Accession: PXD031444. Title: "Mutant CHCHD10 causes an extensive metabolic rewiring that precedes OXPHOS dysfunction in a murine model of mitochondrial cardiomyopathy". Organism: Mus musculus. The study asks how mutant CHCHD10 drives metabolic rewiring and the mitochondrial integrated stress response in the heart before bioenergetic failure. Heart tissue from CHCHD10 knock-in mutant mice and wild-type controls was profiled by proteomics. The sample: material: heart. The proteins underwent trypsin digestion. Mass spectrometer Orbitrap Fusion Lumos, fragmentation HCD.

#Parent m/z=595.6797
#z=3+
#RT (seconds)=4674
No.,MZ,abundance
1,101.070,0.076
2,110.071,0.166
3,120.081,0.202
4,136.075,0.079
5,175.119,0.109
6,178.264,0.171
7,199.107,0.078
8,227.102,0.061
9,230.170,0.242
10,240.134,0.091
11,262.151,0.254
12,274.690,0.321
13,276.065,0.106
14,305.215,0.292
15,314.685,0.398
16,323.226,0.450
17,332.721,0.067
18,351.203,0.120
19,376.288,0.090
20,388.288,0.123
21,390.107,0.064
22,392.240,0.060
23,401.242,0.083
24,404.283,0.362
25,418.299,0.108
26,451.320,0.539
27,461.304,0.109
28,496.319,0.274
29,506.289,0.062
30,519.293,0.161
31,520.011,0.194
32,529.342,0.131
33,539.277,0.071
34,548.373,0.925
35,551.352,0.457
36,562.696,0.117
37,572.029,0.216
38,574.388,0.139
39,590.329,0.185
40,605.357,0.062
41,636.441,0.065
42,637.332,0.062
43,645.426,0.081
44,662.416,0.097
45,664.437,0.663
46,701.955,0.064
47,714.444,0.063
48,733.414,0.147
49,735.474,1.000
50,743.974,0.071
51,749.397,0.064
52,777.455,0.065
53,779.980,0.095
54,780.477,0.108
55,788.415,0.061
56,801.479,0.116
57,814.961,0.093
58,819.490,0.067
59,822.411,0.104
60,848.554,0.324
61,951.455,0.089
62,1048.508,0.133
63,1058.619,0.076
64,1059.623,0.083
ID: (tmtpro)-VFLALC(cam)DNPK(tmtpro) (confidence 99%)
Modifications: a TMTpro tag on the N-terminus, carbamidomethylation on C6 and a TMTpro tag on K10 | Precursor mass error: +1.2 ppm | Intensity explained: 47% | Bond coverage: 8 of 9 | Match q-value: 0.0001 | Protein's organism: Mus musculus | Residues the ladder does not order: C6-D7
Assigned peaks: Imm-F = 120.081 | y2++ = 274.690 | internal C(cam)D = 276.065 | whole tag = 305.215 | a1 = 376.288 | internal C(cam)DN = 390.107 | b1 = 404.283 | y1 = 451.320 | y2 = 548.373 | b2 = 551.352 | a3 = 636.441 | y3 = 662.416 | b3 = 664.437 | b4 = 735.474 | b5 = 848.554